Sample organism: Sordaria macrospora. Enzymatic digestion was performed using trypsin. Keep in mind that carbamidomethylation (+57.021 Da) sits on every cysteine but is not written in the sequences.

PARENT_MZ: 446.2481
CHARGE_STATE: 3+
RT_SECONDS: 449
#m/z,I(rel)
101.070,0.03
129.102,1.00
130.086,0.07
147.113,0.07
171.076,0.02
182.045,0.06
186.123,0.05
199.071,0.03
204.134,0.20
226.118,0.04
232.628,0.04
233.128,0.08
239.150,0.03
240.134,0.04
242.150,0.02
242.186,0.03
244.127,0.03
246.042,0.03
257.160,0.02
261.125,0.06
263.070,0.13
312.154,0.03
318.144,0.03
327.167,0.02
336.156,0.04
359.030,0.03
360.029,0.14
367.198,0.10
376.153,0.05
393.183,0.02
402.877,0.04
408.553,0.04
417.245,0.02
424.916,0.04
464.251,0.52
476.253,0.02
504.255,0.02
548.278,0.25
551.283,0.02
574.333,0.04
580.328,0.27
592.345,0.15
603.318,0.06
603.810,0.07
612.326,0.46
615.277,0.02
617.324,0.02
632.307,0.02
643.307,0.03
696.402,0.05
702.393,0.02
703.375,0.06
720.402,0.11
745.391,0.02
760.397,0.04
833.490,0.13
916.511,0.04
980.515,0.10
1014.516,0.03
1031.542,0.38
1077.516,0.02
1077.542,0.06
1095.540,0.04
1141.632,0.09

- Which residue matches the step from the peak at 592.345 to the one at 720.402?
  The gap amounts to 128.057; the matching residue is glutamine (Q) at residue mass 128.059.

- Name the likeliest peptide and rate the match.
  IKDM[Oxidation]LQKPYGK
How sure: 0.99

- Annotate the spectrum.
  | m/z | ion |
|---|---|
| 147.113 | y1 |
| 204.134 | y2 |
| 367.198 | y3 |
| 464.251 | y4 |
| 232.628 | y4 2+ |
| 592.345 | y5 |
| 720.402 | y6 |
| 833.490 | y7 |
| 417.245 | y7 2+ |
| 980.515 | y8 |
| 1095.540 | y9 |
| 548.278 | y9 2+ |
| 612.326 | y10 2+ |
| 408.553 | y10 3+ |
| 242.186 | b2 |
| 745.391 | b6 |
| 129.102 | y1-H2O |
| 130.086 | y1-NH3 |
| 186.123 | y2-H2O |
| 703.375 | y6-NH3 |
| 1077.542 | y9-H2O |
| 580.328 | y10-CH4SO 2+ |
| 603.318 | y10-H2O 2+ |
| 603.810 | y10-NH3 2+ |
| 424.916 | p-CH4SO 3+ |
| 242.150 | int(LQ) |
| 244.127 | int(KD) |
| 257.160 | int(QK) |
| 261.125 | int(M[Oxidation]L) |
| 263.070 | int(DM[Oxidation]) |
| 318.144 | int(PYG) |
| 376.153 | int(DM[Oxidation]L) |
| 101.070 | imm Q |